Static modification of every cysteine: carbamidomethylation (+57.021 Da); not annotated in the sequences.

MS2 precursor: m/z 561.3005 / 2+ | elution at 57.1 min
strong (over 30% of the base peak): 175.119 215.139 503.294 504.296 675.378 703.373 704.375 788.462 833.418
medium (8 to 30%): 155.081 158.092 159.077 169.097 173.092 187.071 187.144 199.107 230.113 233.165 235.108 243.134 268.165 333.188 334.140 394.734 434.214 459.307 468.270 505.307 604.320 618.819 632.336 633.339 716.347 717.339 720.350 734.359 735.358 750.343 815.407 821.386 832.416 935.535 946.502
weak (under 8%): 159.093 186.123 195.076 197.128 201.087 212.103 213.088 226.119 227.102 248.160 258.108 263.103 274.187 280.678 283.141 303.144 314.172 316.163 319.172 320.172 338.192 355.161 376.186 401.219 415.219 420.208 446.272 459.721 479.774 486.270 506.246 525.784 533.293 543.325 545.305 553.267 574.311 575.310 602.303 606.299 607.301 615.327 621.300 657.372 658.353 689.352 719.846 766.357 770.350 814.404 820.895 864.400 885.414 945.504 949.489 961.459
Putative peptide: ADFIDTGKVR
P(correct): 0.99
Calculated mass: 1120.5877 Da
Cleavages seen: 8 of 9
Organism: Ruegeria pomeroyi
Measured neutral mass: 1120.586 Da
Ion assignments: 158.092 [y1-NH3], 159.077 [a2], 175.119 [y1], 187.071 [b2], 274.187 [y2], 280.678 [y5 2+], 334.140 [b3], 338.192 [y6 2+], 376.186 [int DFI], 394.734 [y7 2+], 459.307 [y4], 468.270 [y8 2+], 525.784 [y9 2+], 543.325 [y5-NH3], 657.372 [y6-H2O], 658.353 [y6-NH3], 675.378 [y6], 788.462 [y7], 935.535 [y8]

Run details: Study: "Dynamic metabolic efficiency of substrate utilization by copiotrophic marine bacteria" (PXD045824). Species in the dataset: Alteromonas macleodii and Ruegeria pomeroyi DSS-3. Experimental condition: strain: DSS-3; material: cells; medium: acetate. Digestion was done with trypsin. Source instrument: Orbitrap Fusion.